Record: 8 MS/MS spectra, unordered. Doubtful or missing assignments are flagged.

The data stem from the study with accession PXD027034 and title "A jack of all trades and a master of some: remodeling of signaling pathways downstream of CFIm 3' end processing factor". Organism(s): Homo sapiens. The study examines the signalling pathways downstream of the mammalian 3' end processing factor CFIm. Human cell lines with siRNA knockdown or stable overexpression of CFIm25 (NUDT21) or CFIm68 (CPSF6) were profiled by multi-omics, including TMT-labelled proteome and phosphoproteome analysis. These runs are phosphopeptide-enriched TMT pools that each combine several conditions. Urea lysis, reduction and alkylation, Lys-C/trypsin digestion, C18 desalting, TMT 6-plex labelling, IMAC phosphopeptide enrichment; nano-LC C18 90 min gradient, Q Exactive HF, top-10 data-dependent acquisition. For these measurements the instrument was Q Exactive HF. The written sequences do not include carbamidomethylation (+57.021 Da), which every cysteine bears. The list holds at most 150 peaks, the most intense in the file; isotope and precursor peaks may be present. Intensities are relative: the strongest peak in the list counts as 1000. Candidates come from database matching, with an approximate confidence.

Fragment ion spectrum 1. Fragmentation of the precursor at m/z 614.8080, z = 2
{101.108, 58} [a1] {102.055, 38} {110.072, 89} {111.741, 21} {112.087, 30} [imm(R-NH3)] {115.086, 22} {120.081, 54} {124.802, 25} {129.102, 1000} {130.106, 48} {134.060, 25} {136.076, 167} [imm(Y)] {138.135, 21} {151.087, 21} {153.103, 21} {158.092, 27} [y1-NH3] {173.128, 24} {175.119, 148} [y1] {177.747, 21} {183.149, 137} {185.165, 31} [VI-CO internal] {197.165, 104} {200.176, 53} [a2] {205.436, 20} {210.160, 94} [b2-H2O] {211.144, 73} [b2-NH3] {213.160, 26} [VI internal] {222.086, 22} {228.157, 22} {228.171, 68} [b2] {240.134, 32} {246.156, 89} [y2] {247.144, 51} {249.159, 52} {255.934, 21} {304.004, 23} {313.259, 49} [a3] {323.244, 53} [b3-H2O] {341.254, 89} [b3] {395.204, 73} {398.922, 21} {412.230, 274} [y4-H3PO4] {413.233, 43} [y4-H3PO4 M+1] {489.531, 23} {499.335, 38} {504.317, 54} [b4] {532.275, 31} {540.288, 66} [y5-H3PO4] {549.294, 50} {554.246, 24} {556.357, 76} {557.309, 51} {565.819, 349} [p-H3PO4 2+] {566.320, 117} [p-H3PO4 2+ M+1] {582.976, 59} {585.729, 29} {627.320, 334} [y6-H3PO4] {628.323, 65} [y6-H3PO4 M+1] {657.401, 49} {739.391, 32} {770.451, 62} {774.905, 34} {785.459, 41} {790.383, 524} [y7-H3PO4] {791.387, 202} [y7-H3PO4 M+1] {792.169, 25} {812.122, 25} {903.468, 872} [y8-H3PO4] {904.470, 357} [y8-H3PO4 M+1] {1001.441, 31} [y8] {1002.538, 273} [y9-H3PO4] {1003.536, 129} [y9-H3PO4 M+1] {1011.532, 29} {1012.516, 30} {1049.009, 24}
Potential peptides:
#1 KVIYSQPS[+79.9663]AR | probable
#2 KVIYS[+79.9663]QPSAR | unlikely
Modifications: phosphorylation on S8

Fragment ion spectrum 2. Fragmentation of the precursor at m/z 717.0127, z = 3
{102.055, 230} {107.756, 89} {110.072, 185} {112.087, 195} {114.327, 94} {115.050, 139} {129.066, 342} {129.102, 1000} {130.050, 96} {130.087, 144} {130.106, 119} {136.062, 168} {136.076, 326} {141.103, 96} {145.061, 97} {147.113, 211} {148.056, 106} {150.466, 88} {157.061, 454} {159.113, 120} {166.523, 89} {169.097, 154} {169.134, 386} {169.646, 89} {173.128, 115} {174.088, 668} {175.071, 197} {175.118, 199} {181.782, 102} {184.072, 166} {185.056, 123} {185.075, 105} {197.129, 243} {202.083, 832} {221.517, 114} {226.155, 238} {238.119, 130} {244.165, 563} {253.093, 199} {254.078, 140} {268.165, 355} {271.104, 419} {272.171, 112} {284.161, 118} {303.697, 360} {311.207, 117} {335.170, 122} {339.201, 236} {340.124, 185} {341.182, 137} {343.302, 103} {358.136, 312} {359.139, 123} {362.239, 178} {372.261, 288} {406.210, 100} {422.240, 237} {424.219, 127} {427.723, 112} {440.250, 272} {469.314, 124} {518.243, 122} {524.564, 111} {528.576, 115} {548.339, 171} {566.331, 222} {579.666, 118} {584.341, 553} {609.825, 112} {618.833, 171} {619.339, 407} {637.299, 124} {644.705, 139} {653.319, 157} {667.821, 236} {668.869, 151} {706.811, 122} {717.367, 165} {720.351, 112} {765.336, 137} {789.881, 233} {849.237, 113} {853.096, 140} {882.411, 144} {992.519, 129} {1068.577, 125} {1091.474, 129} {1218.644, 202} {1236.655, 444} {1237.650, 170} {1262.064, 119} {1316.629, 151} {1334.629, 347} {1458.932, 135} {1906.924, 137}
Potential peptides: no confident match

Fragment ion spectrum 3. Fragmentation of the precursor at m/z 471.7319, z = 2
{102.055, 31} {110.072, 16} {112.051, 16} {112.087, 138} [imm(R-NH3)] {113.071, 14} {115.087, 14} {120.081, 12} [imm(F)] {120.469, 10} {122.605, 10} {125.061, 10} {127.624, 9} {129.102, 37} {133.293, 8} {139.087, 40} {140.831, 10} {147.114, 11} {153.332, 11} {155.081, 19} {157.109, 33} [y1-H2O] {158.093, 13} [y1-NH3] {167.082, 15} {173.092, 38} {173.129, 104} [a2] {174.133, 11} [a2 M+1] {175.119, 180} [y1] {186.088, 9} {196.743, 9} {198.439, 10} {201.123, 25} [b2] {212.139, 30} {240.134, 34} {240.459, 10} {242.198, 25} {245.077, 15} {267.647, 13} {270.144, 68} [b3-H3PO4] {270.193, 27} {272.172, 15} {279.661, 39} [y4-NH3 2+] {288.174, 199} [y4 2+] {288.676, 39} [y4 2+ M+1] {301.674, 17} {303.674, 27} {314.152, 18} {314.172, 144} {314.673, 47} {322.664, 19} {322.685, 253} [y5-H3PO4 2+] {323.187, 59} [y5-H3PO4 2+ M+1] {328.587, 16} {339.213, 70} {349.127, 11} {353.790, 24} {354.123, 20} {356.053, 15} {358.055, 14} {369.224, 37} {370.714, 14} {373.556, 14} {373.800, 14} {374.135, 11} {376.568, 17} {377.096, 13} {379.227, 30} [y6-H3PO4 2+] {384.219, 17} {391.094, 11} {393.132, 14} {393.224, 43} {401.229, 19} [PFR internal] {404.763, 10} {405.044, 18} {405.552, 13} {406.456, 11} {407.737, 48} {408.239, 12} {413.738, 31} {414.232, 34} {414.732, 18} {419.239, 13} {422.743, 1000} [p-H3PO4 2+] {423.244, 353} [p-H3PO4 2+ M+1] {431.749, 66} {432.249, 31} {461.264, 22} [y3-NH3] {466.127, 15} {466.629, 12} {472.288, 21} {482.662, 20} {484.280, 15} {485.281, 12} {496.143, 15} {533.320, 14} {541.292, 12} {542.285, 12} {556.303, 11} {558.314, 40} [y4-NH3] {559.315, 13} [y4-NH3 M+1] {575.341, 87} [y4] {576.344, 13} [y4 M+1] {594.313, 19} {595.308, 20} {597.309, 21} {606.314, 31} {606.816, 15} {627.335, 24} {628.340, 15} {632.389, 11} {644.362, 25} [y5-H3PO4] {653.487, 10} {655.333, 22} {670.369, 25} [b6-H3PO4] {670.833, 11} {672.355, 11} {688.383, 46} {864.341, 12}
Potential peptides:
#1 SLS[+79.9663]PFRR | confident
Modifications: phosphorylation on S3

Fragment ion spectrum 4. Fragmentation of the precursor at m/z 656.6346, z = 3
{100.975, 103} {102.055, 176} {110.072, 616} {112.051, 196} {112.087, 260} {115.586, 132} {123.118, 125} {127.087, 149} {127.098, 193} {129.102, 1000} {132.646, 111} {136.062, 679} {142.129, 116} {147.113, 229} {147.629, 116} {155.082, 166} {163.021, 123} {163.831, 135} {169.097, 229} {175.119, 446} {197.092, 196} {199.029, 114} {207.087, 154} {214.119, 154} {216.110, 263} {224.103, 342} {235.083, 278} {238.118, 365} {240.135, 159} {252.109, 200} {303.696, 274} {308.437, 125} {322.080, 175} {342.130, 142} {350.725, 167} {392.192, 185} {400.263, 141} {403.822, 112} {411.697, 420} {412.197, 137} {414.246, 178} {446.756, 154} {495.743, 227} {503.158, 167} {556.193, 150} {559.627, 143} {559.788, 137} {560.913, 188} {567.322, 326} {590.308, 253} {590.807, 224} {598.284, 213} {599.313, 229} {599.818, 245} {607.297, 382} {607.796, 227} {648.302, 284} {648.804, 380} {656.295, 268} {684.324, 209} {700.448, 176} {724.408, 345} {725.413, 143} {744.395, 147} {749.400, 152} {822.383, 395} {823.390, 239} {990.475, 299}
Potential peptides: none found

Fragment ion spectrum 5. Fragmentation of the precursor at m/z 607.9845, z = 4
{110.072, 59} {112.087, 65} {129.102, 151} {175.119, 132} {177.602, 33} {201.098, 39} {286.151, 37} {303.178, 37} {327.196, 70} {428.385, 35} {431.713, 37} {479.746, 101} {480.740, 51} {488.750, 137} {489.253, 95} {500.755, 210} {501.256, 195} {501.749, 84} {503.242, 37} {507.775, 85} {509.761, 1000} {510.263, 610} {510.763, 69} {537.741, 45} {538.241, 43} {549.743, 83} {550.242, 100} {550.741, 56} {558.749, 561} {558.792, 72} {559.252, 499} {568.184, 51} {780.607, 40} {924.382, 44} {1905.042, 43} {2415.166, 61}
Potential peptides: none found

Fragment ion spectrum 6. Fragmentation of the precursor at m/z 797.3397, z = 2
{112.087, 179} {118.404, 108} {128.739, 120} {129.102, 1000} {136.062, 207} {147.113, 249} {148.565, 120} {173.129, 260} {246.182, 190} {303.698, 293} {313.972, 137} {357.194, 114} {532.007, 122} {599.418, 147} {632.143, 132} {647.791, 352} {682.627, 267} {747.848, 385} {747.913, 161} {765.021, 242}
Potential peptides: unknown

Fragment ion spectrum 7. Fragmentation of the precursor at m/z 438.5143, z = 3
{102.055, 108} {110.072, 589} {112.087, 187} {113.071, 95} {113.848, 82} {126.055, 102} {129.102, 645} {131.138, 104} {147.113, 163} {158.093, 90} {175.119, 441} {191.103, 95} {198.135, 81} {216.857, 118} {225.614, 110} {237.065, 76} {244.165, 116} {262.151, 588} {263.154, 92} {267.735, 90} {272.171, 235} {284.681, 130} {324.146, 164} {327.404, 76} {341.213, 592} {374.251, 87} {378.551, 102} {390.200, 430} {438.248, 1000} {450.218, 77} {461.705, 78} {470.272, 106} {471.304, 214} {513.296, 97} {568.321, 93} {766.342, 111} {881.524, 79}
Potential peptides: not identified

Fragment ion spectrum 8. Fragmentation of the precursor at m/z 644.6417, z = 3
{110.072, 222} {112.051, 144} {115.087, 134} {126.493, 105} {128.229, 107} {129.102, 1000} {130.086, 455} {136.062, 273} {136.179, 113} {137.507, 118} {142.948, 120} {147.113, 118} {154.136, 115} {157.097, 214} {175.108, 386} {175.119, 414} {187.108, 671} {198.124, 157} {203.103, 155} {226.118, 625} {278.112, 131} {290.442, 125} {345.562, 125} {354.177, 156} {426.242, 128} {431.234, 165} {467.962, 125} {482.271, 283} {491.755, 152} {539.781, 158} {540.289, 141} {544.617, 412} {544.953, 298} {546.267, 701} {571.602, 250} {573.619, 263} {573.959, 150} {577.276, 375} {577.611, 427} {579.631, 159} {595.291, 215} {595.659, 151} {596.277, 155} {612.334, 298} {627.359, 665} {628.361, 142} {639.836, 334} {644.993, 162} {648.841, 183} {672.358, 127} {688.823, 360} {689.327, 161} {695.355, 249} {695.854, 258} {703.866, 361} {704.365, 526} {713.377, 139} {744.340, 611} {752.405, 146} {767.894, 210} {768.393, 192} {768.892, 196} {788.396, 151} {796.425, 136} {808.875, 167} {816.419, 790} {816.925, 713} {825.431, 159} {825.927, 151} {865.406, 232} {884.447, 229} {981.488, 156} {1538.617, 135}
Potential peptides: not identified